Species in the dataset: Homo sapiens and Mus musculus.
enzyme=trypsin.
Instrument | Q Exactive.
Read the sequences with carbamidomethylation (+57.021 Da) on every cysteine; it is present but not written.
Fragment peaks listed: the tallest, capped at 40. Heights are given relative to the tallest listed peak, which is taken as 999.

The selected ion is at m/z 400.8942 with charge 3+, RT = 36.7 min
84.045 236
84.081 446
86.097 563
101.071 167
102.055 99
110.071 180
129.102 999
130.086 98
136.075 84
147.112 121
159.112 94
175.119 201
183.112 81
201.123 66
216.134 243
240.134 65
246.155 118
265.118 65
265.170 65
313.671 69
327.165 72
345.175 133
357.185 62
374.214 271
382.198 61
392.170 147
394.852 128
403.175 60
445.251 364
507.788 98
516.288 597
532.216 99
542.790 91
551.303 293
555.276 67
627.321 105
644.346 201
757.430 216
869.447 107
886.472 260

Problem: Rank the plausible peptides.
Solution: SLGSVQLINNR
Confidence in the match: good, 95%

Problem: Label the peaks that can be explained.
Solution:
mz,ion
84.045,immonium Q-NH3
86.097,immonium L/I
101.071,immonium Q
175.119,y1
183.112,b2-H2O
201.123,b2
240.134,b3-H2O
327.165,b4-H2O
345.175,b4
516.288,y4
555.276,b6-NH3
757.430,y6

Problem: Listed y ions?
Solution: y1, y4 and y6.

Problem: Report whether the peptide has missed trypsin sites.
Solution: The peptide contains none.